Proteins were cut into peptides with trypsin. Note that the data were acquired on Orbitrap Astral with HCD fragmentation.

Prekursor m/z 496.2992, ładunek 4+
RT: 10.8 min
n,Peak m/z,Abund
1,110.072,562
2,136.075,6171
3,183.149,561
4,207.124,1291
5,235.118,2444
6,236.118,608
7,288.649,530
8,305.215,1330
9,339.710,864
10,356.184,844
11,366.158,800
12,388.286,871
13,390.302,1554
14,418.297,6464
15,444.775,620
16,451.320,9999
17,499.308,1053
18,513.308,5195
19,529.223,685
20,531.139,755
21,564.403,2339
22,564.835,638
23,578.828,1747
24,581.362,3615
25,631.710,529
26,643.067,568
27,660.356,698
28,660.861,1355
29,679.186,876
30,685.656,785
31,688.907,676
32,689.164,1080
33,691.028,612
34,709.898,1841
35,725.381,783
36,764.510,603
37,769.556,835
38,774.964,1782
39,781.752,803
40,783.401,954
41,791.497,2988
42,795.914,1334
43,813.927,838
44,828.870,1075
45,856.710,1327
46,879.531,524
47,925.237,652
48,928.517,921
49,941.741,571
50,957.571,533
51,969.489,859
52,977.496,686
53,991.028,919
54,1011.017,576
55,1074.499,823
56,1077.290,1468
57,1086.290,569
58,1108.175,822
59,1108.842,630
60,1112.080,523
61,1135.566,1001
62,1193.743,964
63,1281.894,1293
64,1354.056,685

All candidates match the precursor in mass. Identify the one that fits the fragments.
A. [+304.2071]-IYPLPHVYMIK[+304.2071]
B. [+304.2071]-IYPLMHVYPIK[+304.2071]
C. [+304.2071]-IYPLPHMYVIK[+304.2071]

Best fit: C

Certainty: secure
Assigned peaks: 110.07 H immonium; 136.08 Y immonium; 207.12 int PH-CO; 235.12 int PH; 305.22 whole tag; 366.16 int PHM; 390.30 a1; 418.30 b1; 451.32 y1; 513.31 b6²⁺; 529.22 int PHMY; 564.40 y2; 578.83 b7²⁺; 581.36 b2; 660.36 b8²⁺; 709.90 b9²⁺; 791.50 b4; 957.57 y5